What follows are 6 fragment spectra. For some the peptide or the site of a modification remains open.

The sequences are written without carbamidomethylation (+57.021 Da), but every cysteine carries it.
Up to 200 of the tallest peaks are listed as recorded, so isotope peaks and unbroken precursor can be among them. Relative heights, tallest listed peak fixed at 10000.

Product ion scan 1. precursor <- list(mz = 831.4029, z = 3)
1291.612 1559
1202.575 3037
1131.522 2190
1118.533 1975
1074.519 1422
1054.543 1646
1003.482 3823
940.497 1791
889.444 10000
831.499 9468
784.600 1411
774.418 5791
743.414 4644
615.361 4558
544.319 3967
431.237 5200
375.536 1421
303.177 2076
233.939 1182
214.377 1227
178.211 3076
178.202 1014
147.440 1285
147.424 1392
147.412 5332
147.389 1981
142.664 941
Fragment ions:
y2+: 303.177
y3+: 431.237
y4+: 544.319
y5+: 615.361
y6+: 743.414
y9+: 1118.533
b6+: 774.418
b7+: 889.444
b9+: 1003.482
b10+: 1074.519
b12+: 1202.575
y8-CH4SO+: 940.497
y9-CH4SO+: 1054.543
Rank 1: LREFIDN(+0.98)GGAGATANNM(+15.99)QALQQR (0.98)

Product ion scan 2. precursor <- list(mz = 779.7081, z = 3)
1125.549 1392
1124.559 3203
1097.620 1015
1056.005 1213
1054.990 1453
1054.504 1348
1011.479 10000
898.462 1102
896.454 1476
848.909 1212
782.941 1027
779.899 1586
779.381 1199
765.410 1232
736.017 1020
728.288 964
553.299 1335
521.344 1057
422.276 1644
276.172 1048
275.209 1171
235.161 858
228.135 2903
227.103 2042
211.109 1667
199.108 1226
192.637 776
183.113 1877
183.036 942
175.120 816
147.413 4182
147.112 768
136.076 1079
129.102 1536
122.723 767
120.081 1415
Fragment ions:
y1+: 147.112
y2+: 275.209
y3+: 422.276
y4+: 521.344
y6+: 765.410
y7+: 896.454
y8+: 1011.479
y9+: 1124.559
y17++: 1054.504
b2+: 228.135
y1-H2O+: 129.102
b2-NH3+: 211.109
int. PE-CO: 199.108
int. PE: 227.103
int. FK: 276.172
immonium F: 120.081
Rank 1: LNPEWNSNQQIDMDEVFKK selected as M+2 (0.98)

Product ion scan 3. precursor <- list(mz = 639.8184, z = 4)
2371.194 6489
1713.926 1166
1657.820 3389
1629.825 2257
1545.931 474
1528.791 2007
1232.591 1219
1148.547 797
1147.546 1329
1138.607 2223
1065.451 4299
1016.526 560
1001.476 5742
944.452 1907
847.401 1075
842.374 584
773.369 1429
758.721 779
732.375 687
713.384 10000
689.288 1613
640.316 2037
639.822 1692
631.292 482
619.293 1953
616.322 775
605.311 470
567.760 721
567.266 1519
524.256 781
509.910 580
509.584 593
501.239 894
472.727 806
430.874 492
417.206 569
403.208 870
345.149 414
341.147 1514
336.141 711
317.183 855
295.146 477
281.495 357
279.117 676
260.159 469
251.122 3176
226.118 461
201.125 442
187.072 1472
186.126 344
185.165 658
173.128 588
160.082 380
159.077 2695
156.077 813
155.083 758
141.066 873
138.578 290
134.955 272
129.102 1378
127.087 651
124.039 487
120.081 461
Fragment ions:
y2+: 260.159
y3+: 317.183
y6+: 616.322
y7+: 713.384
y12+: 1138.607
y16+: 1528.791
y18+: 1713.926
b2+: 187.072
b4+: 341.147
y1-H2O+: 129.102
a2+: 159.077
p++++: 639.822
int. PGA: 226.118
a2+ iso1: 160.082
Rank 1: GEPGADGMQGKPGHVGPTGLPGLEGP(+15.99)K (0.40)

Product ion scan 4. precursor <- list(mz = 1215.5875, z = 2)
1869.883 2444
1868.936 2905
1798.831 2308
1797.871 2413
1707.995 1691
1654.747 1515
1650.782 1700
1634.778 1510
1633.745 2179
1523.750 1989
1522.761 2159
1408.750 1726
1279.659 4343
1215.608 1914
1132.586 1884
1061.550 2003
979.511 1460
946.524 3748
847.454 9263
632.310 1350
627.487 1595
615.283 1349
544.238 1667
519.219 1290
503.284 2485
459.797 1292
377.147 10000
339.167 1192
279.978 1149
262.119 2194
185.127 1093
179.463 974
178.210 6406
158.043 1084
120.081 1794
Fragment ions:
y4+: 503.284
y7+: 847.454
y8+: 946.524
y9+: 1061.550
y10+: 1132.586
y11+: 1279.659
y13+: 1522.761
b2+: 262.119
b3+: 377.147
b6+: 632.310
b16+: 1797.871
b5-NH3+: 544.238
b6-NH3+: 615.283
int. FQNE: 519.219
immonium F: 120.081
Rank 1: FNDLAAFQNEFADVSKEEQVK selected as M+1 (0.99)

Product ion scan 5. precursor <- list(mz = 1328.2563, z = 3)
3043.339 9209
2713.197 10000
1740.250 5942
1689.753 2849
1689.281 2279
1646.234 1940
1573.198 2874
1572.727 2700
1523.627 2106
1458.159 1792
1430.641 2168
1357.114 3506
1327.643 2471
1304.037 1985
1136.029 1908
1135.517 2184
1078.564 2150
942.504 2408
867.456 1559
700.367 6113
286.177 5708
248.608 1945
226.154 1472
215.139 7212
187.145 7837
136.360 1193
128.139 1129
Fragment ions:
y6+: 700.367
y8+: 942.504
y12+: 1430.641
y20++: 1135.517
y25+: 2713.197
y25++: 1357.114
y27++: 1458.159
b2+: 215.139
b3+: 286.177
a2+: 187.145
int. PK: 226.154
Rank 1: TLAAM(+15.99)TSFVESDGEGAEPKPSVSEDDEEDELPARDEL selected as M+1 (0.60)

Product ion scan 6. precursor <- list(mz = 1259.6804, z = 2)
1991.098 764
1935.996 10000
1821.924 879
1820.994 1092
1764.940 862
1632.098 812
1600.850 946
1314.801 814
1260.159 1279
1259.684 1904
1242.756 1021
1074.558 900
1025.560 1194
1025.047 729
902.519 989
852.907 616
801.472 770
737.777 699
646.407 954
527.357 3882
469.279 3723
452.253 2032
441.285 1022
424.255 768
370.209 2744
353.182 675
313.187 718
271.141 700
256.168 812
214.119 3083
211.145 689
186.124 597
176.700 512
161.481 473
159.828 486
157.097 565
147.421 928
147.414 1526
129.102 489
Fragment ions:
y5+: 527.357
y7+: 801.472
y8+: 902.519
y12+: 1242.756
y16+: 1600.850
y18+: 1820.994
y19+: 1935.996
y20++: 1025.047
y21++: 1074.558
b2+: 157.097
b3+: 256.168
b4+: 370.209
b5+: 469.279
b4-NH3+: 353.182
b5-NH3+: 452.253
a2+: 129.102
a5+: 441.285
int. VN-CO: 186.124
int. PL: 211.145
int. VN: 214.119
int. VVN: 313.187
Rank 1: GVVNVIN(+0.98)GYGETAGVALTHHPLVAK selected as M+1 (0.90)

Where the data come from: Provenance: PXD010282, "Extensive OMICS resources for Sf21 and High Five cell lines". Species in the dataset: Spodoptera frugiperda and Trichoplusia ni. Digestion was done with trypsin. Charge deconvolution was applied to those fragments whose charge was readable.